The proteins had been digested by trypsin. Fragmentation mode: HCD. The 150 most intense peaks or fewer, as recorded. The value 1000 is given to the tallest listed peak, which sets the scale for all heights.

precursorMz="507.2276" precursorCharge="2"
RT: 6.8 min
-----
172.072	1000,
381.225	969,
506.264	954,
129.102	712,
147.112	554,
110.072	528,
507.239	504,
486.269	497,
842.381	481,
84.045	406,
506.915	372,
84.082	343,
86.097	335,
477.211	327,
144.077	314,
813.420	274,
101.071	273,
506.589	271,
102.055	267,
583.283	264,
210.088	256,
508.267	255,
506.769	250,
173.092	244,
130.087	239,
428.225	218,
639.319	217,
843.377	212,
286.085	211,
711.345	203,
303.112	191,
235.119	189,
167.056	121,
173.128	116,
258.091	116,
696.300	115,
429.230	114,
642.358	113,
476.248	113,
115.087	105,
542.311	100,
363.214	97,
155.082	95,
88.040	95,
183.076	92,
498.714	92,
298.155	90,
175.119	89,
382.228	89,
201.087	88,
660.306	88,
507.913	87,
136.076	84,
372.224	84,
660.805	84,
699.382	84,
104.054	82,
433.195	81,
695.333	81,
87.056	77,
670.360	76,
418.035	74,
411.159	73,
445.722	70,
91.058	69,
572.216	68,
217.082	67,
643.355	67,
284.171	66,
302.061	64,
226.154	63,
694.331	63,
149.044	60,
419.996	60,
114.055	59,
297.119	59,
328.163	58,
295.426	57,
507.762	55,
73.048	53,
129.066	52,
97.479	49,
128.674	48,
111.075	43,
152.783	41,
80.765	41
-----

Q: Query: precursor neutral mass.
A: 1012.441 Da, where the mass equals 2 times (m/z − 1.00728).

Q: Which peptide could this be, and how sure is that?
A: [Carbamyl]-QMQSDPHK, 99%

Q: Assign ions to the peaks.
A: 172.072: b1, 381.225: y3, 129.102: y1-H2O, 147.112: y1, 110.072: immonium H, 842.381: y7, 84.045: immonium Q-NH3, 84.082: immonium K-NH3, 144.077: a1, 101.071: immonium Q, 583.283: y5, 130.087: y1-NH3, 843.377: y7 iso1, 286.085: b2-NH3, 711.345: y6, 303.112: b2, 363.214: y3-H2O, 88.040: immonium D, 498.714: prec-NH3^2, 382.228: y3 iso1, 104.054: immonium M, 284.171: y2, 111.075: immonium H iso1

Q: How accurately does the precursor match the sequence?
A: That is an error of +1.0 ppm, since the calculated m/z is 507.2271.